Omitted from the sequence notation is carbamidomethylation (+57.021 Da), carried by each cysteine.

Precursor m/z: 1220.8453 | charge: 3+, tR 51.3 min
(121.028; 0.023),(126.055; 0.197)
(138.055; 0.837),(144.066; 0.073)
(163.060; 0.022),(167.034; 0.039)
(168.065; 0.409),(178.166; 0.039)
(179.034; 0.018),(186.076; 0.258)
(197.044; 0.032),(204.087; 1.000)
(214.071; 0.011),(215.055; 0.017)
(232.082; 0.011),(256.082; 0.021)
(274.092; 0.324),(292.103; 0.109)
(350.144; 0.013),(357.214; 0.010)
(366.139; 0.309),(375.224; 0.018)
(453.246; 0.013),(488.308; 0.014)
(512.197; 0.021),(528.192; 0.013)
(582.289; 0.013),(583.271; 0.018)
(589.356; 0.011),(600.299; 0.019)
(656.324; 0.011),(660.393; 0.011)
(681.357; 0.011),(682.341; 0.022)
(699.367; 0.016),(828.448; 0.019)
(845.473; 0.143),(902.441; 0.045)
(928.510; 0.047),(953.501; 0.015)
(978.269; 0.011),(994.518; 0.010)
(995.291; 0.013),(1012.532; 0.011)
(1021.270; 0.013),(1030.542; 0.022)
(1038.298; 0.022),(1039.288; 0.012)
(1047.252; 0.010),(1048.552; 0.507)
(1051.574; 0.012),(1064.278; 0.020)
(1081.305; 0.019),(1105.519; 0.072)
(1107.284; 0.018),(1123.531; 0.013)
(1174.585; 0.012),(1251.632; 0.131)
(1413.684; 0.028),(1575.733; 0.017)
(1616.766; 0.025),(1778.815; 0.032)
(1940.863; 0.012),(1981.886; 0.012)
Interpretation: ANATIEVK plus an N-glycan near 2815 Da; its composition is open
Est. probability: 90%
Also possible: none in contention
Neutral mass: 3659.514 Da
Ion assignments:
* 138.055 = HexNAc fragment
* 144.066 = HexNAc fragment
* 168.065 = HexNAc-2H2O
* 186.076 = HexNAc-H2O
* 204.087 = HexNAc
* 274.092 = NeuAc-H2O
* 292.103 = NeuAc
* 357.214 = y3-H2O
* 366.139 = HexHexNAc
* 375.224 = y3
* 453.246 = b5-H2O
* 488.308 = y4
* 512.197 = HexHexNAcFuc
* 528.192 = Hex2HexNAc
* 582.289 = b6-H2O
* 583.271 = b6-NH3
* 589.356 = y5
* 600.299 = b6
* 660.393 = y6
* 681.357 = b7-H2O
* 682.341 = b7-NH3
* 699.367 = b7
* 845.473 = Y0
* 1048.552 = Y1
* 1251.632 = Y2
* 1413.684 = Y3
* 1575.733 = Y4

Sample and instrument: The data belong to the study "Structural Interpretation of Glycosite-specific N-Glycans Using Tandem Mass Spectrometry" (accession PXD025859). Sample details: organism: Mus musculus; material: brain; treatment: untreated; extract: C18 desalting, MAX then HILIC glycopeptide enrichment. Protease used: trypsin. Instrument used: Orbitrap Fusion Lumos. Fragmentation used: HCD.